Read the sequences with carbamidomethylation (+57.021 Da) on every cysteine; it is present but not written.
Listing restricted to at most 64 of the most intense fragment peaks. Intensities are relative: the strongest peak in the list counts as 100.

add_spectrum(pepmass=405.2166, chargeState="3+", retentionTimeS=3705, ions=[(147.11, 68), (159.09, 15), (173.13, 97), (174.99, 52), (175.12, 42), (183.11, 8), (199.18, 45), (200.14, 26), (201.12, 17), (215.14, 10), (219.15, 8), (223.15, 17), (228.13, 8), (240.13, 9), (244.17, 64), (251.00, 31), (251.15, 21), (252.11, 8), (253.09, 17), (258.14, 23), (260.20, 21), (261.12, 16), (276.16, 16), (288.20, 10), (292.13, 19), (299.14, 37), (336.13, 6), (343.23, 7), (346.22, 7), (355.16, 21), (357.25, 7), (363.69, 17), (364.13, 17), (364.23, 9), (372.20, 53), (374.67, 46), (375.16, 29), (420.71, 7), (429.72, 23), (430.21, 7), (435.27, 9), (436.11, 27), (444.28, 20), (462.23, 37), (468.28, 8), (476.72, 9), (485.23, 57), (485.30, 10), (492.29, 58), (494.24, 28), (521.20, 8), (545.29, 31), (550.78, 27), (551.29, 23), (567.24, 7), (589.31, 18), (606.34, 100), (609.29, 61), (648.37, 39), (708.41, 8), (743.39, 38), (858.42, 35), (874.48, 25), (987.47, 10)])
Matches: {"IIEDHNGFIR": 0.99}
Elemental formula: C54H84N16O16
Error: +2.3 ppm
Explained peaks:
175.12,y(1)
199.18,a(2)
288.20,y(2)
363.69,y(6)-NH3²⁺
372.20,y(6)²⁺
420.71,y(7)-H2O²⁺
429.72,y(7)²⁺
435.27,y(3)
485.23,y(8)-H2O²⁺
492.29,y(4)
494.24,y(8)²⁺
550.78,y(9)²⁺
589.31,y(5)-NH3
606.34,y(5)
743.39,y(6)
858.42,y(7)
987.47,y(8)

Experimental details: Recorded for this sample: organism: Bdellovibrio bacteriovorus; material: cells; extract: whole cell extract; method: Q Exactive, HCD, 120 min gradient. The digesting enzyme was trypsin. Tandem mass spectra were obtained by HCD.